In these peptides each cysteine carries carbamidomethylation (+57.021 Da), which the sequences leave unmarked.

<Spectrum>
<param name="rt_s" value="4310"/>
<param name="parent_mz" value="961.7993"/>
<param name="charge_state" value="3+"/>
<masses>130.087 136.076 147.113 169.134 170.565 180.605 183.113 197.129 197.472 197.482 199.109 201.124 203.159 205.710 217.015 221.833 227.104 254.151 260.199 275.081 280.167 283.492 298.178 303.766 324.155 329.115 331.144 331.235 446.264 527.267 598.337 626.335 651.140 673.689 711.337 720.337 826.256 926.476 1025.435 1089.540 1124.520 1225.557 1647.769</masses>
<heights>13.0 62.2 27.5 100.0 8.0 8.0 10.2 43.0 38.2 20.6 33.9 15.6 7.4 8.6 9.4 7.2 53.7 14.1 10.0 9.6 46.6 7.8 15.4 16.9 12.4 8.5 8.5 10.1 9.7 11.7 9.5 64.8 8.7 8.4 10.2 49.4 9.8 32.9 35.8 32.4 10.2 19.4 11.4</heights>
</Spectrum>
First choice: VPVGCLVSNYFPEPVTVSW(diox)NCDALK
Est. probability: 0.90
Elemental formula: C129H195N31O40S2
Monoisotopic mass: 2882.3619 Da
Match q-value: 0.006
Source protein: Immunoglobulin heavy constant mu (IGHM, H9GZQ9)
Position in protein: 152-176
Order not fixed by the main ion series: V1-P2, V3-L6, V7-N9, P12-E13, P14-V15, S18-W19, N20-C21
Peak annotations: 147.11 is y1, 260.20 is y2, 331.24 is y3, 446.26 is y4, 720.34 is y6, 1025.44 is y8, 1124.52 is y9, 1225.56 is y10, 711.34 is y12^2+, 1647.77 is y14, 197.13 is b2, 626.34 is b6, 926.48 is b9, 1089.54 is b10, 130.09 is y1-NH3, 169.13 is a2, 598.34 is a6, 183.11 is internal VT-H2O, 199.11 is internal PE-CO, 201.12 is internal VT, 227.10 is internal PE, 254.15 is internal PVG, 275.08 is internal NC, 280.17 is internal PVT-H2O, 298.18 is internal PVT, 324.16 is internal PEP, 331.14 is internal GCL, 527.27 is internal PVGCL, 136.08 is Imm-Y

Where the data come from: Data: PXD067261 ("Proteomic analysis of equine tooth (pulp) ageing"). The origin of the sample is Equus caballus. Recorded for this sample: material: dental pulp of cheek tooth; extract: guanidine hydrochloride extract. Digestion: trypsin. Spectra were acquired on Q Exactive HF.